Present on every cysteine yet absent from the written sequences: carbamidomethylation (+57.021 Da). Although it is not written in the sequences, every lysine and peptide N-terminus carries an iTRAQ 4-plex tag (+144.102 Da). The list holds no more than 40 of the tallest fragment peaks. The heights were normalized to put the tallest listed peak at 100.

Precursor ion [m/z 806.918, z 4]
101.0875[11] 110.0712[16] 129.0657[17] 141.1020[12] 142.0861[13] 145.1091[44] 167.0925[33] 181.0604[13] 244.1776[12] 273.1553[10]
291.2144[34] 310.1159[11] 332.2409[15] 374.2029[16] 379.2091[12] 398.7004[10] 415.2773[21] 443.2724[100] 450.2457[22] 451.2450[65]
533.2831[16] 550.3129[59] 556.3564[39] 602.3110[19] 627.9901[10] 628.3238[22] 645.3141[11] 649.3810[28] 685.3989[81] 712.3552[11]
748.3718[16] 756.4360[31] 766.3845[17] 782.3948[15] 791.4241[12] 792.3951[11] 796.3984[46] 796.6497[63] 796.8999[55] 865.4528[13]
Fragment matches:
m/z 291.21: y(1)+
m/z 451.25: y(2)+
m/z 550.31: y(3)+
m/z 649.38: y(4)+
m/z 379.21: b(2)+
m/z 450.25: b(3)+
m/z 766.38: b(6)+
m/z 865.45: b(7)+
m/z 533.28: b(4)-H2O+
m/z 748.37: b(6)-H2O+
m/z 110.07: imm. H
m/z 145.11: tag ion
Peptide call: YAATSQVLLPSKDVM[+15.9949]QGTDEHVVCK
Confidence: 0.90
Mods: oxidation on M15
Formula: C131[13C]9H230N35[15N]3O44S2
Intensity explained: 32%
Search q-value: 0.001
From protein: Immunoglobulin heavy constant mu (IGHM, P01871)
Protein positions: 65-89
Organism: Homo sapiens
Residues the ladder does not order: Y1-A2, T4-Q6, L8-H21

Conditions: The sample originates from Homo sapiens. Digestion: trypsin. How were the spectra acquired? On LTQ Orbitrap, using HCD.